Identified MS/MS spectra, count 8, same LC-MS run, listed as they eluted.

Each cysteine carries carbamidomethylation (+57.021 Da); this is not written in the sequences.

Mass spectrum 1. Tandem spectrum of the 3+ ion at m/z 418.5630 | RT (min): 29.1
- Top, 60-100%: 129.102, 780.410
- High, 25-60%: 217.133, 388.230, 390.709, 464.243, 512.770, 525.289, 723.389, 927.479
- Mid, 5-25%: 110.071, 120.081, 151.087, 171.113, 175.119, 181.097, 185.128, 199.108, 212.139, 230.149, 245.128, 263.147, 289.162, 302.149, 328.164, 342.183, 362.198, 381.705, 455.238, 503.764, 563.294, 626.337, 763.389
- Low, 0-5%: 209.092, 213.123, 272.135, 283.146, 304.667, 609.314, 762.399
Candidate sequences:
1. KTPFGPTHVNR (high, 99%)
Monoisotopic mass: 1252.6677 Da
Explained intensity: 82%
Cleavages seen: 10 of 10
Protein: Radial spoke head protein 9 homolog (RSPH9, Q9H1X1)
Measured neutral mass: 1252.667 Da
Labelled peaks:
mz,ion
110.071,immonium H
120.081,immonium F
171.113,int. TP-CO
175.119,y1
181.097,int. TP-H2O
199.108,int. TP
212.139,b2-H2O
213.123,b2-NH3
217.133,int. PF-CO
230.149,b2
245.128,int. PF
263.147,y4(2+)
272.135,y2-NH3
289.162,y2
302.149,int. PFG
304.667,y5-H2O(2+)
342.183,y9(3+)
362.198,y6(2+)
381.705,y7-H2O(2+)
388.230,y3
390.709,y7(2+)
455.238,y8-H2O(2+)
464.243,y8(2+)
503.764,y9-H2O(2+)
512.770,y9(2+)
525.289,y4
563.294,y10(2+)
609.314,y5-NH3
626.337,y5
723.389,y6
762.399,y7-H2O
763.389,y7-NH3
780.410,y7
927.479,y8

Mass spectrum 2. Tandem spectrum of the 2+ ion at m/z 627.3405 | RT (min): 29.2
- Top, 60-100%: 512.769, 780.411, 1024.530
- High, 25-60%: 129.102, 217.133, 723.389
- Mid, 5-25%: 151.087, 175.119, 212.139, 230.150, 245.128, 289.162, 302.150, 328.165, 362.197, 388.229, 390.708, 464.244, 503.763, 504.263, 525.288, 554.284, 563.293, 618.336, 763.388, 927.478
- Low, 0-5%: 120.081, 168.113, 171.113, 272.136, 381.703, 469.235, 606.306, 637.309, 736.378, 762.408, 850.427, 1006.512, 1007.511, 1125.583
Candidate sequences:
1. KTPFGPTHVNR (high, 99%)
Monoisotopic mass: 1252.6677 Da
Explained intensity: 88%
Cleavages seen: 9 of 10
Protein: Radial spoke head protein 9 homolog (RSPH9, Q9H1X1)
Measured neutral mass: 1252.666 Da
Labelled peaks:
mz,ion
120.081,immonium F
175.119,y1
212.139,b2-H2O
217.133,int. PF-CO
230.150,b2
245.128,int. PF
272.136,y2-NH3
289.162,y2
302.150,int. PFG
362.197,y6(2+)
381.703,y7-H2O(2+)
388.229,y3
390.708,y7(2+)
464.244,y8(2+)
503.763,y9-H2O(2+)
504.263,y9-H2O(2+) isotope
512.769,y9(2+)
525.288,y4
554.284,y10-H2O(2+)
563.293,y10(2+)
618.336,precursor-H2O(2+)
637.309,int. PFGPTH
723.389,y6
763.388,y7-NH3
780.411,y7
927.478,y8
1006.512,y9-H2O
1007.511,y9-NH3
1024.530,y9
1125.583,y10

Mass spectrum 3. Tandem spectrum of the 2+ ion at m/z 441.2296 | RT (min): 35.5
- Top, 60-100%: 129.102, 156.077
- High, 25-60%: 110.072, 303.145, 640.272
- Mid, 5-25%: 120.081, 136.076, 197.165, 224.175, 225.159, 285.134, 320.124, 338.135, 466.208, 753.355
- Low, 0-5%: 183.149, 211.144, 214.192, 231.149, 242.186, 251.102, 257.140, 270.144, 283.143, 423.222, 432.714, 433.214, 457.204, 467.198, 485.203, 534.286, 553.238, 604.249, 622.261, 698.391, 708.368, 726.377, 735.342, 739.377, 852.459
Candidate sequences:
1. KLSSYFH (high, 99%)
Monoisotopic mass: 880.4443 Da
Explained intensity: 73%
Cleavages seen: 6 of 6
Protein: Radial spoke head protein 9 homolog (RSPH9, Q9H1X1)
Measured neutral mass: 880.445 Da
Labelled peaks:
mz,ion
110.072,immonium H
120.081,immonium F
136.076,immonium Y
156.077,y1
214.192,a2
224.175,b2-H2O
225.159,b2-NH3
242.186,b2
251.102,int. SY
285.134,y2-H2O
303.145,y2
320.124,int. SSY-H2O
338.135,int. SSY
432.714,precursor-NH3(2+)
433.214,precursor-NH3(2+) isotope
466.208,y3
485.203,int. SSYF
553.238,y4
622.261,y5-H2O
640.272,y5
698.391,a6
708.368,b6-H2O
726.377,b6
735.342,y6-H2O
753.355,y6

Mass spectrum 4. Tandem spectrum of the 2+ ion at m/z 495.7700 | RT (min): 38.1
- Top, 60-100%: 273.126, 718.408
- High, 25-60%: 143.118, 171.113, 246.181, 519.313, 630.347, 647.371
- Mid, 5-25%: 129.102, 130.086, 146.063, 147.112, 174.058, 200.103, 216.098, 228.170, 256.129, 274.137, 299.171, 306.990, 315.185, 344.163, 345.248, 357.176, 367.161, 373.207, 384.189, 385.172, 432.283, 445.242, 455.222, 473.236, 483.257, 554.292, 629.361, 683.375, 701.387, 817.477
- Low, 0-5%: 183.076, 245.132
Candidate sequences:
1. (+42.01)-MVAQSSVVK (high, 99%)
Monoisotopic mass: 989.5216 Da
Explained intensity: 88%
Cleavages seen: 8 of 8
Protein: Radial spoke head protein 9 homolog (RSPH9, Q9H1X1)
Measured neutral mass: 989.525 Da
Labelled peaks:
mz,ion
129.102,y1-H2O
130.086,y1-NH3
143.118,int. VA-CO
146.063,a1
147.112,y1
171.113,int. VA
174.058,b1
200.103,int. AQ
216.098,int. QS
228.170,y2-H2O
245.132,a2
246.181,y2
256.129,int. SSV-H2O
273.126,b2
274.137,int. SSV
299.171,int. VAQ
315.185,y6-H2O(2+)
344.163,b3
345.248,y3
373.207,int. SSVV
432.283,y4
519.313,y5
629.361,y6-H2O
630.347,y6-NH3
647.371,y6
701.387,y7-NH3
718.408,y7
817.477,y8

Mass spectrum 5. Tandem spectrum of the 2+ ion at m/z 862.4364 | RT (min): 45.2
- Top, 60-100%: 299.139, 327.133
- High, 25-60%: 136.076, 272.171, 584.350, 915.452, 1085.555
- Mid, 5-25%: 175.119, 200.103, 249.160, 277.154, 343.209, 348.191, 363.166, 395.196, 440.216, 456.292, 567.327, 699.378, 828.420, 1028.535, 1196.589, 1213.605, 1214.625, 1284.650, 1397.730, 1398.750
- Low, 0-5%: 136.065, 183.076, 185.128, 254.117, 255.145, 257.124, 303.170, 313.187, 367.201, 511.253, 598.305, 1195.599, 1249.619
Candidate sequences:
1. YYIAQGLSEDQLAPR (high, 99%)
Monoisotopic mass: 1722.8577 Da
Explained intensity: 95%
Cleavages seen: 13 of 14
Protein: Radial spoke head protein 9 homolog (RSPH9, Q9H1X1)
Measured neutral mass: 1722.858 Da
Labelled peaks:
mz,ion
136.076,immonium Y
175.119,y1
185.128,int. IA
200.103,int. AQ
249.160,int. YI-CO
255.145,y2-NH3
257.124,int. AQG
272.171,y2
277.154,int. YI
299.139,a2
313.187,int. IAQ
327.133,b2
343.209,y3
348.191,int. YIA
440.216,b3
456.292,y4
511.253,b4
567.327,y5-NH3
584.350,y5
598.305,y11-H2O(2+)
699.378,y6
828.420,y7
915.452,y8
1028.535,y9
1085.555,y10
1195.599,y11-H2O
1196.589,y11-NH3
1213.605,y11
1284.650,y12
1397.730,y13

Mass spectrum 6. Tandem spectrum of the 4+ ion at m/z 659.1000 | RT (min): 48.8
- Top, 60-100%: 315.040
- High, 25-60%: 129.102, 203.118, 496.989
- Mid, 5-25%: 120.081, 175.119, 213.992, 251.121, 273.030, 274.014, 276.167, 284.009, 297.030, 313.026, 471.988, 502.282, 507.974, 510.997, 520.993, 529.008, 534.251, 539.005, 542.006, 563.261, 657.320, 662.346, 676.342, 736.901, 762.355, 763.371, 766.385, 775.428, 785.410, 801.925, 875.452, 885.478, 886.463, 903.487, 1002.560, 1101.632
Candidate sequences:
1. KVNEGEKVFEEEIVVQIKEETR via the M+1 peak (fairly high, 90%)
Monoisotopic mass: 2631.3756 Da
Explained intensity: 29%
Cleavages seen: 11 of 21
Protein: Radial spoke head protein 9 homolog (RSPH9, Q9H1X1)
Measured neutral mass: 2632.371 Da (M+1 peak)
Labelled peaks:
mz,ion
120.081,immonium F
175.119,y1
276.167,y2
534.251,y4
657.320,b6
662.346,y5
736.901,y12(2+)
766.385,b13(2+)
775.428,y6
785.410,b7
885.478,y7-H2O
886.463,y7-NH3
903.487,y7
1002.560,y8
1101.632,y9

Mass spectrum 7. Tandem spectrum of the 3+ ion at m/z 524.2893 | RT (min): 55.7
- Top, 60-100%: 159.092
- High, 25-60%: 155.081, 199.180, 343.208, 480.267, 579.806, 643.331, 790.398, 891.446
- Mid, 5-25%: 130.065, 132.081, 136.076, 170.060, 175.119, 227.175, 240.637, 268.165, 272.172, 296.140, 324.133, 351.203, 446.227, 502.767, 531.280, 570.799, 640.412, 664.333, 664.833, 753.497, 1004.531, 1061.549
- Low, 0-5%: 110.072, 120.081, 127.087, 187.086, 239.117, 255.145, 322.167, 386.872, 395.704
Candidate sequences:
1. LLWPGLTFYHAPR (high, 99%)
Monoisotopic mass: 1569.8456 Da
Explained intensity: 86%
Cleavages seen: 11 of 12
Protein: Radial spoke head protein 9 homolog (RSPH9, Q9H1X1)
Measured neutral mass: 1569.846 Da
Labelled peaks:
mz,ion
110.072,immonium H
120.081,immonium F
127.087,int. PG-CO
136.076,immonium Y
155.081,int. PG
159.092,immonium W
175.119,y1
199.180,a2
227.175,b2
240.637,y4(2+)
255.145,y2-NH3
268.165,int. PGL
272.172,y2
322.167,y5(2+)
343.208,y3
386.872,y10(3+)
395.704,y6(2+)
446.227,y7(2+)
480.267,y4
502.767,y8(2+)
531.280,y9(2+)
570.799,y10-H2O(2+)
579.806,y10(2+)
643.331,y5
664.333,y11-NH3(2+)
664.833,y11-NH3(2+) isotope
790.398,y6
891.446,y7
1004.531,y8
1061.549,y9

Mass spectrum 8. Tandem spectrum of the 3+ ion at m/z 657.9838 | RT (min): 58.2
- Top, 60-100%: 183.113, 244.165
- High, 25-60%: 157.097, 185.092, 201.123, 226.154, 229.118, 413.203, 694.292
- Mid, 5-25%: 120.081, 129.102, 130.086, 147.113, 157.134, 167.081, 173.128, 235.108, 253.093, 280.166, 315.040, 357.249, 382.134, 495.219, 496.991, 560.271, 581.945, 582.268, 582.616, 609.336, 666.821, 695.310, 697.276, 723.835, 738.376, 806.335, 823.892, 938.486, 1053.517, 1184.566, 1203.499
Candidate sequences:
1. LDPSLDFMDSLEHDIPK (high, 99%)
Monoisotopic mass: 1970.9295 Da
Explained intensity: 69%
Cleavages seen: 12 of 16
Protein: Radial spoke head protein 9 homolog (RSPH9, Q9H1X1)
Measured neutral mass: 1970.930 Da
Labelled peaks:
mz,ion
120.081,immonium F
129.102,y1-H2O
130.086,y1-NH3
147.113,y1
157.097,int. PS-CO
167.081,int. PS-H2O
185.092,int. PS
201.123,a2
226.154,y2-H2O
229.118,b2
244.165,y2
253.093,int. HD
357.249,y3
382.134,int. EHD
413.203,b4
495.219,int. LEHD
560.271,int. PSLDF
581.945,y15(3+)
609.336,y5
723.835,y12(2+)
738.376,y6
823.892,y14(2+)
938.486,y8
1053.517,y9
1184.566,y10

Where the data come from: The sample material stems from Homo sapiens. The method of fragmentation was HCD.